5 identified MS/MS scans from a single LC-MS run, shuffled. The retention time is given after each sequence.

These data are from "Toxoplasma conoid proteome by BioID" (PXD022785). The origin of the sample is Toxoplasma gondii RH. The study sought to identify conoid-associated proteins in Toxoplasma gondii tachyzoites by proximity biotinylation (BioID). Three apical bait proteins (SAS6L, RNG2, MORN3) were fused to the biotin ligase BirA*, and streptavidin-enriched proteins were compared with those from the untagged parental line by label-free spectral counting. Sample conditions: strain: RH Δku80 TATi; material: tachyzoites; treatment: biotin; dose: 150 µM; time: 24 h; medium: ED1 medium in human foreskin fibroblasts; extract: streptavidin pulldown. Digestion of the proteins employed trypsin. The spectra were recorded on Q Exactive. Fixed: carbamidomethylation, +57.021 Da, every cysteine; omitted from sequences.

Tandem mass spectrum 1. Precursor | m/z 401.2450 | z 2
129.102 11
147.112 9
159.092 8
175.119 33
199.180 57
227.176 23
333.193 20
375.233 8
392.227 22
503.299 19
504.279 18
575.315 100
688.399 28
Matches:
- LLAELSR [almost certain, 99%]
Ions assigned: 575.315 y(5); 199.180 a(2); 175.119 y(1); 688.399 y(6); 227.176 b(2); 504.279 y(4); 375.233 y(3)
RT (min): 28.1

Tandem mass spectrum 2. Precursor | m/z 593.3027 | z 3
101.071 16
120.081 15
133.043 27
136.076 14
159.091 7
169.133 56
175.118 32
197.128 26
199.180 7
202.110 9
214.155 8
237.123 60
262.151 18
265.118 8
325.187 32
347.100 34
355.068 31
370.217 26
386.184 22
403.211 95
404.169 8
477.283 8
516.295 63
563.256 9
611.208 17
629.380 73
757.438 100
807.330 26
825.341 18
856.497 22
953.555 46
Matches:
- TYCADLTPVQLLPMR [almost certain, 99%]
Ions assigned: 757.438 y(6); 403.211 y(3); 629.380 y(5); 516.295 y(4); 237.123 a(2); 169.133 internal-PV-CO; 953.555 y(8); 347.100 internal-CAD; 325.187 internal-PVQ; 175.118 y(1); 133.043 imm. C(cam); 807.330 b(7)-H2O; 197.128 internal-PV; 386.184 y(3)-NH3; 856.497 y(7); 825.341 b(7); 611.208 b(5); 101.071 imm. Q; 136.076 imm. Y; 202.110 y(3)²⁺; 265.118 b(2); 477.283 y(8)²⁺
RT (min): 38.6

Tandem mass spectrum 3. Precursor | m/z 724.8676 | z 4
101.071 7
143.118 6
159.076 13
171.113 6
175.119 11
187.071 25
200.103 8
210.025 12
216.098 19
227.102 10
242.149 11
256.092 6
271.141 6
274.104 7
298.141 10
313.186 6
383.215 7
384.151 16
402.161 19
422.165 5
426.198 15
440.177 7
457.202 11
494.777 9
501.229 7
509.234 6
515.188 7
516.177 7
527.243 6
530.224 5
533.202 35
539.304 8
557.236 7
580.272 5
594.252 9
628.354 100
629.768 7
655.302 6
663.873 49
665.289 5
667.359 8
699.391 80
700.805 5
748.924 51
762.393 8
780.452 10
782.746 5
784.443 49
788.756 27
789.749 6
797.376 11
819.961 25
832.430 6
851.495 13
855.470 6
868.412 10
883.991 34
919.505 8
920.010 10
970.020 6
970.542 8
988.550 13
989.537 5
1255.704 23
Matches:
- DASQMPEAQTAGAAAVAAPGLHALQGVAHR [almost certain, 99%]
Ions assigned: 628.354 y(12)²⁺; 699.391 y(14)²⁺; 748.924 y(15)²⁺; 784.443 y(16)²⁺; 663.873 y(13)²⁺; 533.202 b(5); 883.991 y(19)²⁺; 788.756 y(25)³⁺; 819.961 y(17)²⁺; 187.071 b(2); 1255.704 y(12); 216.098 internal-SQ; 402.161 b(4); 384.151 b(4)-H2O; 426.198 internal-PEAQ; 988.550 y(9); 159.076 a(2); 242.149 internal-LQ; 175.119 y(1); 780.452 y(7); 920.010 y(20)²⁺+i; 298.141 internal-PEA; 227.102 internal-PE; 494.777 y(9)²⁺; 539.304 y(5); 667.359 y(6); 919.505 y(20)²⁺; 200.103 internal-AQ; 383.215 y(3); 515.188 b(5)-H2O; 101.071 imm. Q; 274.104 b(3); 516.177 b(5)-NH3; 313.186 internal-ALQ; 143.118 internal-AV-CO; 832.430 y(26)³⁺; 171.113 internal-AV; 256.092 b(3)-H2O; 527.243 internal-PEAQT; 271.141 internal-AGAA
RT (min): 33.4

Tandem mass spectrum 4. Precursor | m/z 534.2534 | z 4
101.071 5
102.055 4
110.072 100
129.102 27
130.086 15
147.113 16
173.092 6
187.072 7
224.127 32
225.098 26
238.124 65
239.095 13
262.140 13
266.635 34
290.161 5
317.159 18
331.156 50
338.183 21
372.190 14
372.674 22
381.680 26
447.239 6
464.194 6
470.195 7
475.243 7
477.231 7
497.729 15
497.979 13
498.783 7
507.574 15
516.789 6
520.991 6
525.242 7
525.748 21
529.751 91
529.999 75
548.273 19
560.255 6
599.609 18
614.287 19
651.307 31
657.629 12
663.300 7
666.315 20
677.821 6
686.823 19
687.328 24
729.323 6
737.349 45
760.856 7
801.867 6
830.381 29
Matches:
- HSIHGETASTIRDDHSQDK [almost certain, 99%]
Ions assigned: 110.072 imm. H; 529.751 precursor-H2O⁴⁺; 529.999 precursor-NH3⁴⁺; 238.124 b(4)²⁺; 331.156 b(6)²⁺; 737.349 y(13)²⁺; 266.635 b(5)²⁺; 651.307 y(11)²⁺; 830.381 y(15)²⁺; 129.102 y(1)-H2O; 225.098 b(2); 381.680 b(7)²⁺; 687.328 y(12)²⁺+i; 372.674 b(7)-H2O²⁺; 338.183 b(3); 666.315 y(18)³⁺; 686.823 y(12)²⁺; 614.287 y(5); 599.609 y(16)³⁺; 147.113 y(1); 130.086 y(1)-NH3; 507.574 b(14)³⁺; 372.190 y(3)-H2O; 262.140 y(2); 663.300 b(18)³⁺; 187.072 internal-GE; 477.231 y(4); 760.856 b(14)²⁺; 475.243 b(4); 801.867 y(14)²⁺; 677.821 y(12)-H2O²⁺; 173.092 internal-TA; 101.071 imm. Q; 102.055 imm. E
RT (min): 18.8

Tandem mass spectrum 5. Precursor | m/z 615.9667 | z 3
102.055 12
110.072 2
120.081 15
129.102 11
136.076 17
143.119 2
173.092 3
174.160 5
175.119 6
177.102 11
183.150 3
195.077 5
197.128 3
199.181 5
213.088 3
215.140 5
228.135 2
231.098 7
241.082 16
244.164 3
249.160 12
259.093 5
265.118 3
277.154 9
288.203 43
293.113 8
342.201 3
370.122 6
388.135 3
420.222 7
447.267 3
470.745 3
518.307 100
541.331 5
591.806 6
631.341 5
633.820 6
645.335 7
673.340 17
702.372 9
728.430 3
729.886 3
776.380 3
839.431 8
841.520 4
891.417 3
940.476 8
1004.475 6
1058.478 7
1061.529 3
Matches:
- EEEIYELTHAVEDLR [almost certain, 99%]
Ions assigned: 288.203 y(2); 136.076 imm. Y; 673.340 y(11)²⁺; 241.082 b(2)-H2O; 249.160 internal-IY-CO; 102.055 a(1); 277.154 internal-IY; 702.372 y(6); 839.431 y(7); 293.113 internal-YE; 940.476 y(8); 231.098 a(2); 420.222 y(7)²⁺; 591.806 y(10)²⁺; 370.122 b(3)-H2O; 175.119 y(1); 259.093 b(2); 631.341 y(5); 215.140 internal-LT; 388.135 b(3); 265.118 internal-YE-CO; 470.745 y(8)²⁺; 197.128 internal-LT-H2O; 729.886 y(12)²⁺; 110.072 imm. H
RT (min): 37.2